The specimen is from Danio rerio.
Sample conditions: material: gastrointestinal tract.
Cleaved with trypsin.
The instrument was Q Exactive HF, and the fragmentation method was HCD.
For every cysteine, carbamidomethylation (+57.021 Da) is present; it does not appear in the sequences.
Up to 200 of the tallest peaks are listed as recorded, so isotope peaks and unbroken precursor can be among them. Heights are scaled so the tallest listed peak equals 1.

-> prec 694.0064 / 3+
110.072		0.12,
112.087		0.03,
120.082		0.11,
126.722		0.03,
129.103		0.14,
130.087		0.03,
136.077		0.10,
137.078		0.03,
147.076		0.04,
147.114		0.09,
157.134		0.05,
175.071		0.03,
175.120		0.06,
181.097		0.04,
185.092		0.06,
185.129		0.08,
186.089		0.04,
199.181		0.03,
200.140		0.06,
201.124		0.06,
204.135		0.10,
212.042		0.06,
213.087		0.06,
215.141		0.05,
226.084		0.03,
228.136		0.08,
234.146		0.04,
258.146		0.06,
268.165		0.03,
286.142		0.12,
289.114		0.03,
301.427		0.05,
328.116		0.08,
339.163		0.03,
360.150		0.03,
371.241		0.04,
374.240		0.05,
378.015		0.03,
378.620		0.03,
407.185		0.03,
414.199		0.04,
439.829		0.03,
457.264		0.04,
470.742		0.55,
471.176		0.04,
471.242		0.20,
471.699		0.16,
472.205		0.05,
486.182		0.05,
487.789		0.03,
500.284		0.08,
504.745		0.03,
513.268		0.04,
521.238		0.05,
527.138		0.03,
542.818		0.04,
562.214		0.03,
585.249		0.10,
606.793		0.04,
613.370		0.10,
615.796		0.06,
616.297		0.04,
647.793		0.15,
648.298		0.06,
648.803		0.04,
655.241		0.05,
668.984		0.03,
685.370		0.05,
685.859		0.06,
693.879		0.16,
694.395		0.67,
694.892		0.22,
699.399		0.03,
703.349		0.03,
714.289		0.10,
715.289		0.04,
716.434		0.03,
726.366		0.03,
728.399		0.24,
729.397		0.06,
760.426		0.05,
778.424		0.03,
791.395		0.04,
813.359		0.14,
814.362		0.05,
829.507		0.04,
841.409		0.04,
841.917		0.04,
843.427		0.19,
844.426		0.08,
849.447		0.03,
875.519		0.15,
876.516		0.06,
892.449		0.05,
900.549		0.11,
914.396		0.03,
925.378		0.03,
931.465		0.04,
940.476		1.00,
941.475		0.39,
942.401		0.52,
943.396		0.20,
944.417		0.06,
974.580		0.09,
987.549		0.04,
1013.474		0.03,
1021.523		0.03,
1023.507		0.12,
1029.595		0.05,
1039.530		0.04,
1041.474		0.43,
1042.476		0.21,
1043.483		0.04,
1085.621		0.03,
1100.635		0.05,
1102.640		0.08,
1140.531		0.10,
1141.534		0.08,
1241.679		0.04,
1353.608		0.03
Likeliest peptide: TCSHVEVEVVPDDIERPV
Estimated confidence: near certain
Could also be: n/a
PTMs: only the fixed ones
Chemical formula: C88H142N24O32S
Intensity explained: 52%
Backbone bonds with an ion: 13 of 17
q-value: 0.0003
Measured neutral mass: 2078.997 Da
Cleavage: one end was not made by the enzyme
Fragment annotation:
mz,ion
215.141,y2
371.241,y3
500.284,y4
613.370,y5
728.399,y6
843.427,y7
940.476,y8
470.742,y8^2
1039.530,y9
486.182,b4
585.249,b5
714.289,b6
813.359,b7
407.185,b7^2
942.401,b8
471.699,b8^2
1041.474,b9
521.238,b9^2
1140.531,b10
1021.523,y9-18
1013.474,a9
185.092,int PD-28
213.087,int PD
328.116,int PDD
110.072,imm H
112.087,imm R-17
471.242,y8^2 13C
715.289,b6 13C
729.397,y6 13C
814.362,b7 13C
844.426,y7 13C
941.475,y8 13C
943.396,b8 13C
1042.476,b9 13C
1043.483,b9 13C2
1141.534,b10 13C